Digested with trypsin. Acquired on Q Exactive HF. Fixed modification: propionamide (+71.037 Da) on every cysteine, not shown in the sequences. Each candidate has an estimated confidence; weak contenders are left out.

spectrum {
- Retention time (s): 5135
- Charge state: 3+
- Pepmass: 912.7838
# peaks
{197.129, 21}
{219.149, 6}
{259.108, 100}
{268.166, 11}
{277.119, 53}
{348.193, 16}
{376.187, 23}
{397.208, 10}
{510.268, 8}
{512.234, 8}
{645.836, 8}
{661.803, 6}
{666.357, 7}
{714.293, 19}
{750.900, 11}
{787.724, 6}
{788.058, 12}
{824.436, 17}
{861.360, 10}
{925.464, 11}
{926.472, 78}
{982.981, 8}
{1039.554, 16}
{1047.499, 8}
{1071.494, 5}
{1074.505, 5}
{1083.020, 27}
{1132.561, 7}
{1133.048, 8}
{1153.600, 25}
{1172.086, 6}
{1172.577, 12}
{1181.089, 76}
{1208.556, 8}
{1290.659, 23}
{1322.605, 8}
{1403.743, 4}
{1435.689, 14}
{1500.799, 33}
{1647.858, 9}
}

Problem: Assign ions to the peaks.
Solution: 197.13 [int. VP], 259.11 [b2-H2O], 268.17 [int. PVA], 277.12 [b2], 348.19 [a3], 376.19 [b3], 397.21 [int. PVAE], 510.27 [y4], 512.23 [int. PVAED], 645.84 [y11(2+)], 666.36 [y6], 750.90 [y13(2+)], 787.72 [y21(3+)], 788.06 [y21(3+) 13C], 824.44 [y14(2+)], 925.46 [y16(2+)], 926.47 [y8], 982.98 [y17(2+)], 1039.55 [y9], 1047.50 [y18(2+)], 1074.51 [y19-NH3(2+)], 1083.02 [y19(2+)], 1132.56 [y20(2+)], 1153.60 [y10], 1172.09 [y21-H2O(2+)], 1172.58 [y21-NH3(2+)], 1181.09 [y21(2+)], 1290.66 [y11], 1403.74 [y12], 1500.80 [y13], 1647.86 [y14]

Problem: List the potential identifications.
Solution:
#1 [Acetyl]-SFVPVAEDSDFPIHNLPYGVFSTR (99%)